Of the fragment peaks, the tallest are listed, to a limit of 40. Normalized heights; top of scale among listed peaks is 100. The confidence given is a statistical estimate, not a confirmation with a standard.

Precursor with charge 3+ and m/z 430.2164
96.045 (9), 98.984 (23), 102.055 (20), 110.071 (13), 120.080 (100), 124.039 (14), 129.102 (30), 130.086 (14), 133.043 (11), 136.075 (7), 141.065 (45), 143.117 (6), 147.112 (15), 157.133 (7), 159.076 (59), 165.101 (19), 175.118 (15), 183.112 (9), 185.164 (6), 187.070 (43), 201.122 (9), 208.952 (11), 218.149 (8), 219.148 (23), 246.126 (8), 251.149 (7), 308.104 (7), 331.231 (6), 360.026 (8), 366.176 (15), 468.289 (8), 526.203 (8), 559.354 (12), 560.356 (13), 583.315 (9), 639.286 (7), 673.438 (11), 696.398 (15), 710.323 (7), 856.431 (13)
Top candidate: GEVFC[Carbamidomethyl]LDHLAK (very strong, 99%)
Elemental formula: C57H89N15O17S
Theoretical neutral mass: 1287.6282 Da
Mass error: -0.6 ppm
From protein: Uncharacterized protein (PTTT1_LOCUS28836, A0A8J9T815)
Taxon: Phaeodactylum tricornutum
Observed mass: 1287.627 Da
Order not shown by the fragments: G1-E2, V3-F4
Ions assigned: 102.055: imm. E, 110.071: imm. H, 120.080: imm. F, 129.102: y1-H2O, 130.086: y1-NH3, 133.043: imm. C(cam), 147.112: y1, 159.076: a2, 187.070: b2, 201.122: y2-NH3, 218.149: y2, 251.149: int. HL, 308.104: int. FC[Carbamidomethyl], 331.231: y3, 366.176: int. LDH, 468.289: y4, 526.203: int. C[Carbamidomethyl]LDH, 583.315: y5, 696.398: y6, 856.431: y7

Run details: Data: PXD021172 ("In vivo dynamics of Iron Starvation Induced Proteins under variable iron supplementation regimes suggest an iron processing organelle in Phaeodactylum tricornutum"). This one is from Phaeodactylum tricornutum. Recorded for this sample: material: cells. The enzyme used for digestion was trypsin. Run on Q Exactive Plus.